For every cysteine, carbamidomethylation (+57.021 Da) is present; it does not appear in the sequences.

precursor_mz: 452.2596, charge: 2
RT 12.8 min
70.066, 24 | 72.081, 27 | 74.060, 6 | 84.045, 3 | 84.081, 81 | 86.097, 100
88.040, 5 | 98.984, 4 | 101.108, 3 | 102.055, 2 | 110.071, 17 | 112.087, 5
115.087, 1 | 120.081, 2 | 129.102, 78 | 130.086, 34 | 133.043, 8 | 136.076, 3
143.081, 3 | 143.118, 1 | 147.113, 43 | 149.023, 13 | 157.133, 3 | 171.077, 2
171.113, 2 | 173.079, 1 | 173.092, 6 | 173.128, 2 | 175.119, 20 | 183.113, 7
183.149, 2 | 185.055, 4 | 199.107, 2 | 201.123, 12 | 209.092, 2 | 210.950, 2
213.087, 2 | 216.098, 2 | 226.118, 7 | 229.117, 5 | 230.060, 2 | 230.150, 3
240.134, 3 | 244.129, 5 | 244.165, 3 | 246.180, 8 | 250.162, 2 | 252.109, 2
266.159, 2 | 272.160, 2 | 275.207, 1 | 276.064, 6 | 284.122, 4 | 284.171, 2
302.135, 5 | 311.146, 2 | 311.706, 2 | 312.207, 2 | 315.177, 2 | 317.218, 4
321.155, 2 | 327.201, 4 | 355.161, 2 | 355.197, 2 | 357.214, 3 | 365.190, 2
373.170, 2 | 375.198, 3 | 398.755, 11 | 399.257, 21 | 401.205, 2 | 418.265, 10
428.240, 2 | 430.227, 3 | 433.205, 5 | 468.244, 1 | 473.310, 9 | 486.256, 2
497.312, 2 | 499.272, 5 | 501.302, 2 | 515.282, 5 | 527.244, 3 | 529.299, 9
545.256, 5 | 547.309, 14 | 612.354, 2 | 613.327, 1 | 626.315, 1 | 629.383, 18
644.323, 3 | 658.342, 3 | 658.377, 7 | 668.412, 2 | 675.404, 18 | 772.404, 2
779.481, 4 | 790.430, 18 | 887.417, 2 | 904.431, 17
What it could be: {"LDKETAVK": "confident, 99%"}
PTMs: none
Monoisotopic mass: 902.5073 Da
Error: -2.9 ppm
Intensity explained: 62%
Bond coverage: 7 of 7
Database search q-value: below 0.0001
Protein match: Proteasome subunit beta (G4VAQ6)
Position in protein: 165-172
Stretches of unproven order: none
Fragment assignments:
Imm-L/I	86.10
Imm-K-NH3	84.08
y1-H2O	129.10
y1	147.11
y1-NH3	130.09
Imm-V	72.08
y6	675.40
y7	790.43
y5	547.31
a2	201.12
y4	418.27
y5-H2O	529.30
y2	246.18
y6-NH3	658.38
Imm-T	74.06
internal ETA	302.14
b2	229.12
Imm-D	88.04
y3	317.22
internal ETA-H2O	284.12
internal KETA	430.23
Imm-K	101.11
Imm-E-H2O	84.05
b3	357.21
b6	658.34
internal DKE	373.17
b4	486.26
internal TAV	272.16
internal DKE-H2O	355.16
internal ETAV	401.21
Imm-E	102.06
b4-H2O	468.24

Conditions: The sample was taken from Schistosoma mansoni. Recorded for this sample: material: male head; time: adult, 45 days after mouse infection; sex: male. Protease: trypsin.